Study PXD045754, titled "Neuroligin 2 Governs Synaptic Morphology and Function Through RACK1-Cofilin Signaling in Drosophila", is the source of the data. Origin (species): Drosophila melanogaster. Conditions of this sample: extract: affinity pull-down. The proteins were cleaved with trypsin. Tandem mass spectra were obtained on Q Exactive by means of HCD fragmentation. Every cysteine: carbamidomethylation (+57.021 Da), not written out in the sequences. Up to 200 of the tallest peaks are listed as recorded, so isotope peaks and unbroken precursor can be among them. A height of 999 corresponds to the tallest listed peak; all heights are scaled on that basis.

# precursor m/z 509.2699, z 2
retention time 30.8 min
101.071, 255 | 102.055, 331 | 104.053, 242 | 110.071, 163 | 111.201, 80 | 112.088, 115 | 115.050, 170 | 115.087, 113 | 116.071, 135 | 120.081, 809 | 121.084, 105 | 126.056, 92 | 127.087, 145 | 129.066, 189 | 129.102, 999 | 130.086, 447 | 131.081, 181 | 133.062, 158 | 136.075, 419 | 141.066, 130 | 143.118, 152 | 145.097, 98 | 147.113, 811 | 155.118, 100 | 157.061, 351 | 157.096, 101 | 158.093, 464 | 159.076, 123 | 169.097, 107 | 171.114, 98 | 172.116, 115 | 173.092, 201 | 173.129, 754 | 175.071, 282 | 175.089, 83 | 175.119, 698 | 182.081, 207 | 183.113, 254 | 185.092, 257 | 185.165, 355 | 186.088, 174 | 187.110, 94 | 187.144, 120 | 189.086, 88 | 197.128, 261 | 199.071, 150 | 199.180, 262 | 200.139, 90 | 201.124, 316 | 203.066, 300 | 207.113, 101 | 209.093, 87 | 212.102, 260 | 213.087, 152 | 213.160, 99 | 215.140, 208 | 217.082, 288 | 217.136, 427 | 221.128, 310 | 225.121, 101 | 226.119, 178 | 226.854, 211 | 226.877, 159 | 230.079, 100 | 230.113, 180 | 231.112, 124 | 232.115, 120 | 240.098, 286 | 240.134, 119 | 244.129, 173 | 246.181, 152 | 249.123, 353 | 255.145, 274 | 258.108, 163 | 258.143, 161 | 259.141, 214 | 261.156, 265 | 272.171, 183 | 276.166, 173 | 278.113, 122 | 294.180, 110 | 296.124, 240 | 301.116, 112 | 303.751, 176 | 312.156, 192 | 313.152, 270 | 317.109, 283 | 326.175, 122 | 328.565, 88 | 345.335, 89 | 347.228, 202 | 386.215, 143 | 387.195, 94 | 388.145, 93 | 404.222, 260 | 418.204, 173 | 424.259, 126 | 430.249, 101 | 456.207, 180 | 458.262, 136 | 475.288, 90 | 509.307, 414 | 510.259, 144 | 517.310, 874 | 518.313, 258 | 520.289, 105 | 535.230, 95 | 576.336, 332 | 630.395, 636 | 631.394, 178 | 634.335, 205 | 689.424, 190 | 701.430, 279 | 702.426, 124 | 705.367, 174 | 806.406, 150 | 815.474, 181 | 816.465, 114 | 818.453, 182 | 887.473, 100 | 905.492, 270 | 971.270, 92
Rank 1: SDNALLQTR
Posterior probability: 99%
PTMs: none | Formula: C41H72N14O16 | Precursor mass error: +0.2 ppm | Cleavages seen: 7 of 8 | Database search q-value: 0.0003 | Measured neutral mass: 1016.525 Da | Stretches of unproven order: S1-D2
Annotated peaks: 101.071 = imm. Q; 112.088 = imm. R-NH3; 158.093 = y1-NH3; 175.071 = a2; 175.119 = y1; 203.066 = b2; 259.141 = y2-NH3; 276.166 = y2; 317.109 = b3; 386.215 = y3-H2O; 387.195 = y3-NH3; 388.145 = b4; 404.222 = y3; 517.310 = y4; 518.313 = y4 iso1; 630.395 = y5; 631.394 = y5 iso1; 701.430 = y6; 815.474 = y7